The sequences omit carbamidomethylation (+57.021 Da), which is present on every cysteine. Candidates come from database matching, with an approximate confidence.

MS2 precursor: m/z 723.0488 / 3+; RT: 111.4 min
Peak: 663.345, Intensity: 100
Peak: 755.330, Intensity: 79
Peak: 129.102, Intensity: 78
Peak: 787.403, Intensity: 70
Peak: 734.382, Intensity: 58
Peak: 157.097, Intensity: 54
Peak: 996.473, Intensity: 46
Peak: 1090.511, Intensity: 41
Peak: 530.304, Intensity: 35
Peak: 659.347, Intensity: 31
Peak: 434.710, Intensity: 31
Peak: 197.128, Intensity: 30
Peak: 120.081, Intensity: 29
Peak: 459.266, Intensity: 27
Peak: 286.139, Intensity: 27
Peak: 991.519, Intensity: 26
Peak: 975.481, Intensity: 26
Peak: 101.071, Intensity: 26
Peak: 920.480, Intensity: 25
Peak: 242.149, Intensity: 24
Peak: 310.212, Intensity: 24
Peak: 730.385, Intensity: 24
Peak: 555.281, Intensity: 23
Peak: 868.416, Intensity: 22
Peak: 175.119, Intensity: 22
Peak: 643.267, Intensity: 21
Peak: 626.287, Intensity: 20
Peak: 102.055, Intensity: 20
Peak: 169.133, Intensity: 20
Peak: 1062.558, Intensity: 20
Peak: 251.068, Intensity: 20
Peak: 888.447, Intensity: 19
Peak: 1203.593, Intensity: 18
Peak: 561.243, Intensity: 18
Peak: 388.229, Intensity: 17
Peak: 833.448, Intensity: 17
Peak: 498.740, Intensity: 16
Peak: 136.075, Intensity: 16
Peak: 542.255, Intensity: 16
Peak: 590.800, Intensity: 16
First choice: GVEAGGAPVILLDSTGAEAAAAAR
Certainty: confident, 99%
Elemental formula: C92H155N27O33 | Theoretical neutral mass: 2166.1281 Da | Mass error: -1.6 ppm | Matched intensity: 49% | Bond coverage: 14 of 23 | Observed mass: 2166.125 Da | Order not fixed by the main ion series: G1-V2, A4-A7, P8-L11
Fragment ions: 102.055 imm. E | 129.102 a2 | 157.097 b2 | 169.133 int PV-28 | 175.119 y1 | 197.128 int PV | 286.139 b3 | 310.212 int PVI | 388.229 y4 | 459.266 y5 | 530.304 y6 | 542.255 b7 | 659.347 y7 | 730.385 y8 | 787.403 y9 | 833.448 b10-18 | 888.447 y10 | 975.481 y11 | 1090.511 y12 | 1203.593 y13

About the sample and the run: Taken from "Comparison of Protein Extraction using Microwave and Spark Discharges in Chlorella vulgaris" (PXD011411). The sample derives from Chlorella vulgaris. Conditions of this sample: material: whole cells; treatment: spark discharge; extract: pellet; time: directly processed. Protein cleavage by trypsin. The instrument was Q Exactive, and the fragmentation method was HCD.